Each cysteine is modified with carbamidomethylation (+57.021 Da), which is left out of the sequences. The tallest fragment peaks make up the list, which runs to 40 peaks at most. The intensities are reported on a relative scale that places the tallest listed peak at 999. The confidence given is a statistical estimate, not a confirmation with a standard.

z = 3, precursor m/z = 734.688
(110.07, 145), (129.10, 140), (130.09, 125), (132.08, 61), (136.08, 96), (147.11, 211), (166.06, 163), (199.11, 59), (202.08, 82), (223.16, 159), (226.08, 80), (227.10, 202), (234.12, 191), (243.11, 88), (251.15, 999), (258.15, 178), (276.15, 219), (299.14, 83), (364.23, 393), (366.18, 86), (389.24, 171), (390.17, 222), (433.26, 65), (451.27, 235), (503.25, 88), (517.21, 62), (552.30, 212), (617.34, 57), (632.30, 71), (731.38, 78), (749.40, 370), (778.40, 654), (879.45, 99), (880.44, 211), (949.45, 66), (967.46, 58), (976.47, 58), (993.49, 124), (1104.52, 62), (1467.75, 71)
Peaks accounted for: [(147.11, "y1 +K"), (276.15, "y2 +E"), (389.24, "y3 +L"), (552.30, "y4 +Y"), (778.40, "y6 +PE"), (879.45, "y7 +T"), (993.49, "y8 +N"), (976.47, "y17²⁺"), (251.15, "b2 +LH"), (364.23, "b3 +I"), (451.27, "b4 +S"), (749.40, "b7 +PSN"), (880.44, "b8 +M"), (967.46, "b9 +S"), (129.10, "y1-H2O"), (130.09, "y1-NH3"), (258.15, "y2-H2O"), (1104.52, "y9-NH3"), (433.26, "b4-H2O"), (617.34, "b6-H2O"), (731.38, "b7-H2O"), (949.45, "b9-H2O"), (223.16, "a2"), (199.11, "TP internal"), (202.08, "SN internal"), (227.10, "PE internal"), (243.11, "NQ internal"), (299.14, "PSN internal"), (390.17, "PEY internal"), (503.25, "PEYL internal"), (517.21, "PSNMS internal"), (110.07, "H immonium"), (136.08, "Y immonium")]
Candidates, best first:
#1 LHISPSNMSNQNTPEYLEK 99%
Elemental formula: C94H148N26O33S | Intensity explained: 89% | Precursor neutral mass: 2201.042 Da

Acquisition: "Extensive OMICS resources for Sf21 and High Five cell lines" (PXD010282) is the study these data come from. Organisms in this study: Spodoptera frugiperda and Trichoplusia ni. Conditions of this sample: strain: Sf21; material: cells; extract: tryptic peptides, high pH reversed-phase prefractionated; method: MaxQuant Andromeda peak list, HCD FTMS. Protease for the digest: trypsin. These are deconvoluted peaks, so an ion of higher charge, the precursor included, can appear at its 1+ m/z.